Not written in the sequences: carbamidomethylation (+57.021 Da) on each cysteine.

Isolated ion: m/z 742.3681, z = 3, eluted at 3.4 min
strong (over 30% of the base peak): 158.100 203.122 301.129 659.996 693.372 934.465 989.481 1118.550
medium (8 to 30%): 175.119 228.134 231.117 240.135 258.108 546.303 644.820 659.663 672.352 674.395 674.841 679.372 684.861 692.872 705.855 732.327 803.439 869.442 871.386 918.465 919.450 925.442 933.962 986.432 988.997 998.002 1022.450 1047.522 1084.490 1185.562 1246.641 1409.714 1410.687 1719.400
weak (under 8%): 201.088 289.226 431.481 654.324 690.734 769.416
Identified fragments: 546.303 -> y4 | 674.395 -> y5 +K | 803.439 -> y6 +E | 918.465 -> y7 +D | 1047.522 -> y8 +E | 1118.550 -> y9 +A | 1246.641 -> y10 +K | 1409.714 -> y11 +Y | 769.416 -> y12²⁺ +K | 869.442 -> y14²⁺ +AE | 933.962 -> y15²⁺ +E | 998.002 -> y16²⁺ +Q | 231.117 -> b2 +MV | 654.324 -> b11²⁺ | 925.442 -> y15-NH3²⁺ | 988.997 -> y16-H2O²⁺ | 989.481 -> y16-NH3²⁺ | 203.122 -> a2 | 201.088 -> internal EA | 228.134 -> internal VQ | 258.108 -> internal QE | 934.465 -> y15²⁺ M+1
Possible peptides:
1) MVQEAEKYKAEDEKQRDK [0.99]
Elemental formula: C93H153N27O34S; Share of listed intensity explained: 57%; Bond coverage: 12 of 17; Source protein: Heat shock cognate 71 kDa protein (HSPA8, P11142); Species: Homo sapiens

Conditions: The biological source of the sample is Homo sapiens. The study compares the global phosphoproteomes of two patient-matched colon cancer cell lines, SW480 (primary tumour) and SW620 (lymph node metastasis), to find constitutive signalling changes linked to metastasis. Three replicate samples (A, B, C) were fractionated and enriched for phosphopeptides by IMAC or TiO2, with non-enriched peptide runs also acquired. Sample conditions: material: cultured colon cancer cells; method: Q Exactive LC-MS/MS. Digestion was done with trypsin. Fragmentation was done with HCD.